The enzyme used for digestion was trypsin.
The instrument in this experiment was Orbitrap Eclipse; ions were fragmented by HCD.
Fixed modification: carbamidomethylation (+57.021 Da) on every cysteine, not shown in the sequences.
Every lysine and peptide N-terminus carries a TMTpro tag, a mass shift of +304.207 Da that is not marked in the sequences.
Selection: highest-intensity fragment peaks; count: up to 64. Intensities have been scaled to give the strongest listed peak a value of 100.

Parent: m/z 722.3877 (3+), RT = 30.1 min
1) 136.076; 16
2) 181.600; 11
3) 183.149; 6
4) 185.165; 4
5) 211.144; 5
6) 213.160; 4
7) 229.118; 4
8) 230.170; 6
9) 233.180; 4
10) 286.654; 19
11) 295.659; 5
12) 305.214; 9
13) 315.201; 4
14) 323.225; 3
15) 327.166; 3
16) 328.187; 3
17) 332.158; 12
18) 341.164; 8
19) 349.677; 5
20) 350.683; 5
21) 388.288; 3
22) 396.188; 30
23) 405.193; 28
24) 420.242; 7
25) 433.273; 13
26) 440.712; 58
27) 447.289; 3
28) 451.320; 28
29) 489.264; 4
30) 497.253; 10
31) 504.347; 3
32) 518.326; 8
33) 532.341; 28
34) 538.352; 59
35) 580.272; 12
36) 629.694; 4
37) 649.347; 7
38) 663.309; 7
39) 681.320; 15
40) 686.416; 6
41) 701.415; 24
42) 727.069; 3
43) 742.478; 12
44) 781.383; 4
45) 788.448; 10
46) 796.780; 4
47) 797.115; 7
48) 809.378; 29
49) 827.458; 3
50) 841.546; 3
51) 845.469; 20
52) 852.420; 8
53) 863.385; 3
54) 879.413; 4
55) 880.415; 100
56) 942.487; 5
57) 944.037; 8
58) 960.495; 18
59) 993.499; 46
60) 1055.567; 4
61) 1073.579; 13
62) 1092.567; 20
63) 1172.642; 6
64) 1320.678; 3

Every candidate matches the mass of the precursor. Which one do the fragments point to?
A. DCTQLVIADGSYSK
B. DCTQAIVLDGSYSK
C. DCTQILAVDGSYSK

B; DCTQAIVLDGSYSK.

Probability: 0.99
Fragment assignments:
- b5, 880.42
- y2, 538.35
- b6, 993.50
- b4, 809.38
- y1, 451.32
- y3, 701.42
- b7, 1092.57
- y5, 845.47
- y6, 960.50
- Imm-Y, 136.08
- b3, 681.32
- y7, 1073.58
- b2, 580.27
- y4, 788.45
- cleaved tag, 305.21
- a5, 852.42
- b1, 420.24
- b3-H2O, 663.31
- y8, 1172.64
- y6-H2O, 942.49
- int IV-CO, 185.17
- int IV, 213.16
- a4, 781.38
- y7-H2O, 1055.57
- int LD, 229.12
- y5-H2O, 827.46
- b9, 1320.68
- b5-NH3, 863.39
- int VLD, 328.19